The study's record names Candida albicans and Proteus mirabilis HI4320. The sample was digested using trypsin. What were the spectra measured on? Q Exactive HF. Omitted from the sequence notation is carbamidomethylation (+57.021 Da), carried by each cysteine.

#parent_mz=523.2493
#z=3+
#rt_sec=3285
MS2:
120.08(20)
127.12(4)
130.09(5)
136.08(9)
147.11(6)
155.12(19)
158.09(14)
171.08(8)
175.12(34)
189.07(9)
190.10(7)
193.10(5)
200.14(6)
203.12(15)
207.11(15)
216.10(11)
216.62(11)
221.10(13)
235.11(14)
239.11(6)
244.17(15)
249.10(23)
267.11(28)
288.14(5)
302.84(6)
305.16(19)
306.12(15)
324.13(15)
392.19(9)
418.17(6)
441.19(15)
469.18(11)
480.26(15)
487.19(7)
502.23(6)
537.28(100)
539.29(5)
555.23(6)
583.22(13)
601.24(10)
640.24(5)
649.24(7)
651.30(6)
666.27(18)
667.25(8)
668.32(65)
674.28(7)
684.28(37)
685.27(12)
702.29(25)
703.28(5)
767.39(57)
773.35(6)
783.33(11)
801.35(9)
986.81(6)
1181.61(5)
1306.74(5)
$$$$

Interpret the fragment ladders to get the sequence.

Taking the precursor at m/z 523.2493 with its charge of 3+, we get a neutral mass of 1566.726 Da.

y series, reading in from the C-terminus, initial value water plus a proton (19.018):
y1 175.12: +156.10 = R
y ion 480.26: +305.14 = a gap of unknown composition
y ion 537.28: +57.02 = G
y ion 668.32: +131.04 = M
y ion 767.39: +99.07 = V
Last y -> MH+ (whole peptide): 800.34 = a gap of unknown composition

b ions read from the N-terminal end; the starting point is a proton (1.007):
b2 267.11: +266.10 = a gap that fits E + H (order open)
b3 324.13: +57.02 = G
b4 487.19: +163.06 = Y
b5 601.24: +114.05 = N
b6 702.29: +101.05 = T
b7 801.35: +99.06 = V

Putting the steps together: {266.10}GYNTVVMG{305.14}R. This is not a full sequence.

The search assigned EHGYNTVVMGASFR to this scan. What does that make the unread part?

The gap of 266.10 is EH, calculated 266.102.
The gap of 305.14 is ASF, calculated 305.138.
Total: 1566.725 Da calculated, 1566.726 Da from the precursor.

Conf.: very strong, 99%
Ion assignments:
F immonium: 120.08
Y immonium: 136.08
y1-NH3: 158.09
y1: 175.12
internal MG: 189.07
internal SF-CO: 207.11
internal NT: 216.10
internal SF: 235.11
a2: 239.11
b2-H2O: 249.10
b2: 267.11
internal VMG: 288.14
y2-NH3: 305.16
b3-H2O: 306.12
b3: 324.13
y3-NH3: 392.19
b4-H2O: 469.18
y4: 480.26
b4: 487.19
y5: 537.28
b5-H2O: 583.22
b5: 601.24
y6-NH3: 651.30
y6: 668.32
b6-H2O: 684.28
b6: 702.29
y7: 767.39
a7: 773.35
b7: 801.35